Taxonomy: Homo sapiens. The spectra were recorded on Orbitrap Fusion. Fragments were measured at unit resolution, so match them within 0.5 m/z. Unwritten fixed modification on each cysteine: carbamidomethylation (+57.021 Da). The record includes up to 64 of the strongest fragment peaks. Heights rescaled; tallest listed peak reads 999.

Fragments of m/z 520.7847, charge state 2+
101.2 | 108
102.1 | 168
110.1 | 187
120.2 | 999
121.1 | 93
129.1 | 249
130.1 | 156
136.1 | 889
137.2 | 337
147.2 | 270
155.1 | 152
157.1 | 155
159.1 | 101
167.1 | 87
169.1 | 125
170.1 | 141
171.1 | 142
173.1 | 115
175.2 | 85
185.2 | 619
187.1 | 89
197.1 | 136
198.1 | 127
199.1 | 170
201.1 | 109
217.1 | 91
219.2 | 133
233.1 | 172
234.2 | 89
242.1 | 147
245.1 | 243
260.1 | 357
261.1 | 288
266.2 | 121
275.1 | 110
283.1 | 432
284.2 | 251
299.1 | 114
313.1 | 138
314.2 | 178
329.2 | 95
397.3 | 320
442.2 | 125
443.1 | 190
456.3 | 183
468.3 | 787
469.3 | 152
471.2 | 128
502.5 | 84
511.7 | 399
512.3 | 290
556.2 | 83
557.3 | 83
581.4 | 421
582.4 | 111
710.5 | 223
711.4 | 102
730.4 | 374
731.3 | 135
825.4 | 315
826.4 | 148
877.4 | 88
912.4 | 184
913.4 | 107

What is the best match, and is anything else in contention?
  QSDELALVR[Label:13C(6)15N(4)] | 0.99

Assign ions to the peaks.
185.2 = y1; 284.2 = y2; 397.3 = y3; 468.3 = y4; 581.4 = y5; 710.5 = y6; 825.4 = y7; 912.4 = y8; 167.1 = y1-18; 266.2 = y2-18; 199.1 = b2-17; 313.1 = b3-18; 314.2 = b3-17; 442.2 = b4-18; 443.1 = b4-17; 556.2 = b5-17; 511.7 = prec-18(2+); 469.3 = y4 13C; 582.4 = y5 13C; 711.4 = y6 13C; 826.4 = y7 13C; 913.4 = y8 13C

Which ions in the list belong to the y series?
y1, y2, y3, y4, y5, y6, y7 and y8.